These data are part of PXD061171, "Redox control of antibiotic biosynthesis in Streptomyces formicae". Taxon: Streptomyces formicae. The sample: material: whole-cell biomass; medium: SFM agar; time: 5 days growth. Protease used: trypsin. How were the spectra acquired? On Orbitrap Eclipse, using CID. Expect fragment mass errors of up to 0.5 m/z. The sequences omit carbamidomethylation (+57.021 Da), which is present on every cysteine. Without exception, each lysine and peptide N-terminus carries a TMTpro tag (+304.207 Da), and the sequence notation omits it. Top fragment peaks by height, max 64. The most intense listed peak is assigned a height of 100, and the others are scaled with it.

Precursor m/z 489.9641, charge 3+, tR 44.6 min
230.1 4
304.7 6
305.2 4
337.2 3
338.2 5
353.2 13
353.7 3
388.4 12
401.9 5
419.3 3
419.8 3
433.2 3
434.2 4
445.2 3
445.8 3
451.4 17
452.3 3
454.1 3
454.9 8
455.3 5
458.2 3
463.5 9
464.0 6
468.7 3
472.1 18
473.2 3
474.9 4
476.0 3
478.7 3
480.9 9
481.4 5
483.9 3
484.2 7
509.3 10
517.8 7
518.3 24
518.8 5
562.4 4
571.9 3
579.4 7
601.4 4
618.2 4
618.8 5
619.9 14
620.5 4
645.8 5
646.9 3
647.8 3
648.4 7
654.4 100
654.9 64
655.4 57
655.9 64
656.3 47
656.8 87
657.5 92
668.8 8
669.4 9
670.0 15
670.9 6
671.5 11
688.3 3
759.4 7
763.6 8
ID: ERDALQK
Assignment confidence: high
Alternative assignments: nothing close
Modifications: only the fixed ones
Formula: C51[13C]14H112N14[15N]4O19
Theoretical neutral mass: 1466.8702 Da
Backbone bonds with an ion: 4 of 6
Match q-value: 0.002
Source protein: non-specific serine/threonine protein kinase (KY5_2389c, A0A291Q7F2)
Residues: 287-293
Protein's organism: Streptomyces formicae
Precursor neutral mass: 1466.870 Da
Peak identities:
230.1 4 unknown
304.7 6 unknown
305.2 4 unknown
337.2 3 unknown
338.2 5 unknown
353.2 13 b3^2+
353.7 3 unknown
388.4 12 unknown
401.9 5 unknown
419.3 3 unknown
419.8 3 unknown
433.2 3 unknown
434.2 4 unknown
445.2 3 unknown
445.8 3 unknown
451.4 17 y1
452.3 3 y1 13C
454.1 3 unknown
454.9 8 unknown
455.3 5 unknown
458.2 3 unknown
463.5 9 unknown
464.0 6 unknown
468.7 3 unknown
472.1 18 unknown
473.2 3 unknown
474.9 4 unknown
476.0 3 unknown
478.7 3 unknown
480.9 9 unknown
481.4 5 unknown
483.9 3 unknown
484.2 7 unknown
509.3 10 unknown
517.8 7 unknown
518.3 24 y6^2+
518.8 5 unknown
562.4 4 unknown
571.9 3 unknown
579.4 7 y2
601.4 4 unknown
618.2 4 unknown
618.8 5 unknown
619.9 14 unknown
620.5 4 unknown
645.8 5 unknown
646.9 3 unknown
647.8 3 unknown
648.4 7 unknown
654.4 100 unknown
654.9 64 unknown
655.4 57 unknown
655.9 64 unknown
656.3 47 unknown
656.8 87 unknown
657.5 92 unknown
668.8 8 unknown
669.4 9 unknown
670.0 15 unknown
670.9 6 unknown
671.5 11 unknown
688.3 3 unknown
759.4 7 unknown
763.6 8 y4